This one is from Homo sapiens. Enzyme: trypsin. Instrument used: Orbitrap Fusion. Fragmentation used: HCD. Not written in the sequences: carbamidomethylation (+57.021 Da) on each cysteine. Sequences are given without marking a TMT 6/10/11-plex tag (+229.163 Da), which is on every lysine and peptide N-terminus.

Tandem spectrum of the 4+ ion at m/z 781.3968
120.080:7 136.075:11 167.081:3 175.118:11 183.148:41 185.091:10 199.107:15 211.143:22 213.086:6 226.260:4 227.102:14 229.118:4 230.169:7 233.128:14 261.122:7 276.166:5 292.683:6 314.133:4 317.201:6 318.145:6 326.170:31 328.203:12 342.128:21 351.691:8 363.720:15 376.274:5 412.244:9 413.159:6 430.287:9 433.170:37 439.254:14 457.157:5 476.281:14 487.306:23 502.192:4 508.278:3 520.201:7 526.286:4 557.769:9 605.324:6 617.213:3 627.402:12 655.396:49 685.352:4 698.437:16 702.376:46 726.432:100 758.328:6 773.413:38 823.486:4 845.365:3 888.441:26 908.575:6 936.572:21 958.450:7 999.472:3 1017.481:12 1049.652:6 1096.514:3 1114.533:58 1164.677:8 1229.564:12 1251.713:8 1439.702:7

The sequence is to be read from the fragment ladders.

Precursor (4+) at m/z 781.3968: neutral mass 3121.558 Da.

y fragments, read from the C-terminus, starting with one water and one proton (19.018):
y1 175.118: +156.100 = R
y2 276.166: +101.048 = T
y4 476.281: +200.115 = a gap that may be L/I + S, or T + V (this step gives no order)
y5 605.324: +129.043 = E
y6 702.376: +97.052 = P
y7 773.413: +71.037 = A
y8 888.441: +115.028 = D
y9 1017.481: +129.040 = E
y10 1114.533: +97.052 = P
y11 1229.564: +115.031 = D
y13 1439.702: +210.138 = a gap that may be L/I + P (this step gives no order)
From: last y ion; to: whole peptide (MH+); difference: 1682.86 = a gap, left open

b series, N-terminal residue first, counted from a proton (1.007):
b1 317.201: +316.194 = S with the terminal +229.16
b2 430.287: +113.086 = L/I
b3 487.306: +57.019 = G
b5 655.396: +168.090 = a gap that may be A + P (this step gives no order)
b6 726.432: +71.036 = A
b7 823.486: +97.054 = P
b8 936.572: +113.086 = L/I
b9 1049.652: +113.080 = L/I
b10 1164.677: +115.025 = D
b11 1251.713: +87.036 = S

The complement of y 1439.702 lies 432.16 from b 1251.713: a gap, left open

Partial sequence: SLG{168.090}APLLDS{432.16}{210.138}DPEDAPE{200.115}TR. Mass does not tell L from I, so L stands for either.

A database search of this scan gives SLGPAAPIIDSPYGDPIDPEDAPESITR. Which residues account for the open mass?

168.090: PA, 168.090 by calculation
432.16: PYGD, 432.164 by calculation
210.138: PI, 210.137 by calculation
200.115: SI, 200.116 by calculation
Peptide mass: 3121.566 Da (calculated).

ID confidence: 0.99
Assignments: [(175.118, "y1"), (276.166, "y2"), (476.281, "y4"), (605.324, "y5"), (702.376, "y6"), (351.691, "y6²⁺"), (773.413, "y7"), (888.441, "y8"), (1017.481, "y9"), (1114.533, "y10"), (557.769, "y10²⁺"), (1229.564, "y11"), (1439.702, "y13"), (317.201, "b1"), (430.287, "b2"), (487.306, "b3"), (655.396, "b5"), (726.432, "b6"), (823.486, "b7"), (936.572, "b8"), (1049.652, "b9"), (1164.677, "b10"), (1251.713, "b11"), (685.352, "y6-NH3"), (999.472, "y9-H2O"), (1096.514, "y10-H2O"), (627.402, "a5"), (698.437, "a6"), (908.575, "a8"), (167.081, "internal SP-H2O"), (183.148, "internal PI-CO"), (185.091, "internal SP"), (199.107, "internal PE-CO"), (211.143, "internal PI"), (213.086, "internal DP"), (227.102, "internal PE"), (229.118, "internal ID"), (233.128, "internal PY-CO"), (261.122, "internal PY"), (314.133, "internal PES"), (318.145, "internal PYG"), (326.170, "internal DPI"), (342.128, "internal DPE"), (433.170, "internal PYGD"), (439.254, "internal PIID"), (457.157, "internal DPED"), (526.286, "internal PIIDS"), (136.075, "Imm-Y"), (230.169, "tag ion")]